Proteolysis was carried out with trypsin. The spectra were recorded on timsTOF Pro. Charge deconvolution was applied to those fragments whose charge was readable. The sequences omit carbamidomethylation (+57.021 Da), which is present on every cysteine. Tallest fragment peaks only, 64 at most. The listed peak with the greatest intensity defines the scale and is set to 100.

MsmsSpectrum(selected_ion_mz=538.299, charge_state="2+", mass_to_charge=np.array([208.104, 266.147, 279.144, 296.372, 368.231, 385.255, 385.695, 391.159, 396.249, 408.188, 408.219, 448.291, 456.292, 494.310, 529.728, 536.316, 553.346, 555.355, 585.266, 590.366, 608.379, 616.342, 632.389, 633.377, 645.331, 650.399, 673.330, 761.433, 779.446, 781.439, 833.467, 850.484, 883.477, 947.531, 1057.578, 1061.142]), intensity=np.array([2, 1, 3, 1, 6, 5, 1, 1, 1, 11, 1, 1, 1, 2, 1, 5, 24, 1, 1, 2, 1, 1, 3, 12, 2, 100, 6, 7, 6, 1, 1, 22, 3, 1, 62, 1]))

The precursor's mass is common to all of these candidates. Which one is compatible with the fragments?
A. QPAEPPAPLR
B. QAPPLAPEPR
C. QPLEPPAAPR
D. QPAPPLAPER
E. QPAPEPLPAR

Option A, QPAEPPAPLR. b and y ions matched: 7 for A, 2 for B, 2 for C, 3 for D and 5 for E.

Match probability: 0.99
Matched peaks: 385.255 (y(3)); 456.292 (y(4)); 553.346 (y(5)); 650.399 (y(6)); 779.446 (y(7)); 850.484 (y(8)); 947.531 (y(9)); 368.231 (y(3)-NH3); 536.316 (y(5)-NH3); 633.377 (y(6)-NH3); 761.433 (y(7)-H2O); 279.144 (b(3)-H2O); 408.188 (b(4)-H2O); 673.330 (b(7)-H2O); 883.477 (b(9)-H2O)